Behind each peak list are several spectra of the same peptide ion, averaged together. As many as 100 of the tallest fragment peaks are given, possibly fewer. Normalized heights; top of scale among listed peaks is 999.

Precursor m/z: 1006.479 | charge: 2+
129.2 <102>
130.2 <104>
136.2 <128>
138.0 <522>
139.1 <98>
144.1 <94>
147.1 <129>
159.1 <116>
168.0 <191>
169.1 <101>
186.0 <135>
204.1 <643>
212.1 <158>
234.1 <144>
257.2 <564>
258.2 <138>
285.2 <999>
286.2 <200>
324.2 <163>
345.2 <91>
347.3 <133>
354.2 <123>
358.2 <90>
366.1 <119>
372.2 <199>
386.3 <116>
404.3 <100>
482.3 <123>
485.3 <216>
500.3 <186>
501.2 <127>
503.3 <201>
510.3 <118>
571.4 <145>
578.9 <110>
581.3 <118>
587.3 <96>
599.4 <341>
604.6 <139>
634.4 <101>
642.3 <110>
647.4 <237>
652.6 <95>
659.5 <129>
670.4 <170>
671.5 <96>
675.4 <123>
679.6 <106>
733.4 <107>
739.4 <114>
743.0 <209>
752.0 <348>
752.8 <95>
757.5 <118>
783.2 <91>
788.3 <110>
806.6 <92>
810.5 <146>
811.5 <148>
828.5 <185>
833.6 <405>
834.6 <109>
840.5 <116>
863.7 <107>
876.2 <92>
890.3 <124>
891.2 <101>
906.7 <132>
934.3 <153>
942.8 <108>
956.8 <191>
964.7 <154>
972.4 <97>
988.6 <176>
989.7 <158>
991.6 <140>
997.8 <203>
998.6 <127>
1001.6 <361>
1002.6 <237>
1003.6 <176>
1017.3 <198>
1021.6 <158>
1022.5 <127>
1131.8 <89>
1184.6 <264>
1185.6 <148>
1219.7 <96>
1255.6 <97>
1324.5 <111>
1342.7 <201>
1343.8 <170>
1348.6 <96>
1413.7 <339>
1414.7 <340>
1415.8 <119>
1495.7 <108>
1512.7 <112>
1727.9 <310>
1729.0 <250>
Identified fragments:
129.2: y1-H2O
130.2: y1-NH3
136.2: imm. Y
147.1: y1
234.1: y2
257.2: a2
285.2: b2
347.3: y3
354.2: b3-H2O
372.2: b3
482.3: b4-H2O
500.3: b4
510.3: y4
571.4: a5
581.3: b5-H2O
599.4: b5
642.3: a6
647.4: y5
670.4: b6
671.5: b6 isotope
739.4: b7-H2O
752.0: b14++
757.5: b7
810.5: b8-H2O
811.5: b8-NH3
828.5: b8
833.6: b15++
991.6: b9
997.8: parent-H2O++
1021.6: y9
1022.5: y9 isotope
1184.6: y10
1185.6: y10 isotope
1255.6: y11
1342.7: y12
1343.8: y12 isotope
1348.6: b13-NH3
1413.7: y13
1414.7: y13 isotope
1495.7: y14-NH3
1512.7: y14
1727.9: y16
1729.0: y16 isotope
First choice: HFSQVASAYGTSEHYLSK
Match confidence: 99%
Not ruled out: n/a
Mods: none; Chemical formula: C90H130N24O29; Stretches of unproven order: H1-F2, G10-E13

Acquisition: The origin of the sample is Zea mays. The method of fragmentation was HCD. Expect fragment mass errors of up to 0.5 m/z.